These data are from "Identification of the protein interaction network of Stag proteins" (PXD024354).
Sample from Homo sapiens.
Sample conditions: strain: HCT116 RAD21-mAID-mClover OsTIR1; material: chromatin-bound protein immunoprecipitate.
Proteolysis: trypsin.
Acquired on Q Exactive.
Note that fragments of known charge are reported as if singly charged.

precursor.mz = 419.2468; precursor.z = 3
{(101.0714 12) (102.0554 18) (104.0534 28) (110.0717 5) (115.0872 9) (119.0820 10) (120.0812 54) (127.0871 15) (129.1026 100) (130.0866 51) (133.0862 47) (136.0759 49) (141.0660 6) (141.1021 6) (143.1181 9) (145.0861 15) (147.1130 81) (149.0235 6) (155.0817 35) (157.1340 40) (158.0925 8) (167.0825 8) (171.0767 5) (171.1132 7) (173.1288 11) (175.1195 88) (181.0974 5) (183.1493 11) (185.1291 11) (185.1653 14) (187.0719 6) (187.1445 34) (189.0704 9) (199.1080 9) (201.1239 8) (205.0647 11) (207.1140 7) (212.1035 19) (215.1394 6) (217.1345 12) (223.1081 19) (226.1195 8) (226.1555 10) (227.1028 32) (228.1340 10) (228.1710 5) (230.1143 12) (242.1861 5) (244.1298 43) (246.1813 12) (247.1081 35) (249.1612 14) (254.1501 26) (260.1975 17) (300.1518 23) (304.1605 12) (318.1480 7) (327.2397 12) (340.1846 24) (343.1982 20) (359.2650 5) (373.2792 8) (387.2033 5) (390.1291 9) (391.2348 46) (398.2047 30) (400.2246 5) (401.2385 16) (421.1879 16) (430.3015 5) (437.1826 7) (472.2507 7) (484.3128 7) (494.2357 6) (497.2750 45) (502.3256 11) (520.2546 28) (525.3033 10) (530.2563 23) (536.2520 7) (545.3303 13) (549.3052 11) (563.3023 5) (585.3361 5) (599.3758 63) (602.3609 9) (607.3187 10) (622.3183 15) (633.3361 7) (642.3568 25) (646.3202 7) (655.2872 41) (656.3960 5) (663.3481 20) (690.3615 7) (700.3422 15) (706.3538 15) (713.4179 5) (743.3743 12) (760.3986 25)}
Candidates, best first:
1. KVVESGGPEILK (firm)
Modified residues: none; Elemental formula: C56H98N14O18; Calculated monoisotopic mass: 1254.7184 Da; Explained intensity: 23%; Protein's organism: Homo sapiens; Observed mass: 1254.719 Da; Residues whose order the peaks leave open: K1-V2, E4-S5
Matched peaks: 129.10: y1-H2O | 147.11: y1 | 599.38: y5 | 130.09: y1-NH3 | 187.14: y3++ | 102.06: immonium E | 260.20: y2 | 327.24: b3 | 502.33: y4 | 525.30: b5-H2O | 373.28: y3 | 484.31: y4-H2O | 656.40: y6 | 242.19: y2-H2O | 228.17: b2 | 713.42: y7